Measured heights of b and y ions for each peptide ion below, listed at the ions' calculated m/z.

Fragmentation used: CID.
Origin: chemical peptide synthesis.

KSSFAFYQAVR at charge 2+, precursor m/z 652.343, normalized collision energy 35
216.134, 50 [b2] / 261.140, 60 [b5^2+] /
274.187, 30 [y2] / 303.166, 30 [b3] /
318.677, 20 [y5^2+] / 345.224, 100 [y3] /
392.211, 20 [y6^2+] / 416.205, 30 [b7^2+] /
450.235, 60 [b4] / 473.283, 190 [y4] /
480.235, 20 [b8^2+] / 501.264, 70 [y8^2+] /
515.753, 10 [b9^2+] / 521.272, 140 [b5] /
544.780, 80 [y9^2+] / 565.287, 30 [b10^2+] /
588.296, 60 [y10^2+] / 636.346, 529 [y5] /
668.340, 100 [b6] / 783.415, 709 [y6] /
831.404, 130 [b7] / 854.452, 649 [y7] /
959.462, 70 [b8] / 1001.520, 320 [y8] /
1030.499, 60 [b9] / 1088.552, 559 [y9] /
1129.568, 160 [b10] / 1175.584, 999 [y10]

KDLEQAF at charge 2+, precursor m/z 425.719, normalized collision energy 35
166.086, 500 [y1] / 237.123, 190 [y2] /
244.129, 10 [b2] / 307.661, 30 [b5^2+] /
343.179, 140 [b6^2+] / 357.213, 70 [b3] /
365.182, 90 [y3] / 486.256, 120 [b4] /
494.225, 50 [y4] / 607.309, 20 [y5] /
614.314, 310 [b5] / 685.352, 999 [b6]

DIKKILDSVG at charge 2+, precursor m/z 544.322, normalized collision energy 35
175.108, 30 [y2] / 229.118, 140 [b2] /
262.140, 40 [y3] / 299.700, 10 [b5^2+] /
356.242, 50 [b6^2+] / 357.213, 20 [b3] /
377.167, 50 [y4] / 413.755, 120 [b7^2+] /
430.266, 390 [y8^2+] / 457.271, 110 [b8^2+] /
485.308, 100 [b4] / 486.808, 999 [y9^2+] /
490.251, 110 [y5] / 506.806, 430 [b9^2+] /
598.392, 160 [b5] / 603.335, 30 [y6] /
711.476, 290 [b6] / 731.430, 250 [y7] /
826.503, 250 [b7] / 859.525, 240 [y8] /
913.535, 80 [b8]

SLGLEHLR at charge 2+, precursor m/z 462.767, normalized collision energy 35
175.119, 60 [y1] / 201.123, 160 [b2] /
258.145, 180 [b3] / 277.656, 20 [y4^2+] /
288.203, 80 [y2] / 334.198, 60 [y5^2+] /
362.709, 999 [y6^2+] / 371.229, 50 [b4] /
419.251, 170 [y7^2+] / 425.262, 220 [y3] /
500.271, 30 [b5] / 554.305, 470 [y4] /
637.330, 60 [b6] / 667.389, 90 [y5] /
724.410, 999 [y6] / 750.414, 80 [b7]

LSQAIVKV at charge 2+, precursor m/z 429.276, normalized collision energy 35
201.123, 200 [b2] / 246.181, 480 [y2] /
329.182, 340 [b3] / 345.250, 280 [y3] /
370.737, 969 [b7^2+] / 372.734, 50 [y7^2+] /
400.219, 190 [b4] / 458.334, 270 [y4] /
513.303, 400 [b5] / 529.371, 440 [y5] /
612.372, 999 [b6] / 657.429, 480 [y6] /
740.466, 390 [b7] / 744.461, 210 [y7]

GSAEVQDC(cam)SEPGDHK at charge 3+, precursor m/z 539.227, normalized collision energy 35
216.098, 10 [b3] / 277.140, 50 [y5^2+] /
284.172, 20 [y2] / 345.140, 60 [b4] /
444.209, 70 [b5] / 456.220, 10 [y4] /
465.193, 70 [y8^2+] / 522.706, 80 [y9^2+] /
553.273, 110 [y5] / 572.267, 20 [b6] /
586.735, 250 [y10^2+] / 636.270, 799 [y11^2+] /
682.315, 10 [y6] / 700.791, 689 [y12^2+] /
736.310, 999 [y13^2+] / 769.348, 20 [y7] /
1063.400, 10 [b10]

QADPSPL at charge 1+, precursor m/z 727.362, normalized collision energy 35
229.155, 649 [y2] / 315.130, 90 [b3] /
316.187, 80 [y3] / 412.183, 60 [b4] /
413.239, 999 [y4] / 499.215, 759 [b5] /
528.266, 450 [y5] / 596.267, 70 [b6] /
599.304, 30 [y6]

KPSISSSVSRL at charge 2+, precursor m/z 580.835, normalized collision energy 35
226.155, 254 [b2] / 313.187, 34 [b3] /
375.235, 85 [y3] / 393.721, 34 [b8^2+] /
426.271, 68 [b4] / 474.303, 68 [y4] /
513.303, 68 [b5] / 515.288, 999 [b10^2+] /
516.788, 711 [y10^2+] / 561.336, 119 [y5] /
600.335, 34 [b6] / 648.367, 237 [y6] /
687.367, 34 [b7] / 735.400, 525 [y7] /
848.484, 237 [y8] / 935.516, 457 [y9] /
1029.569, 17 [b10] / 1032.568, 660 [y10]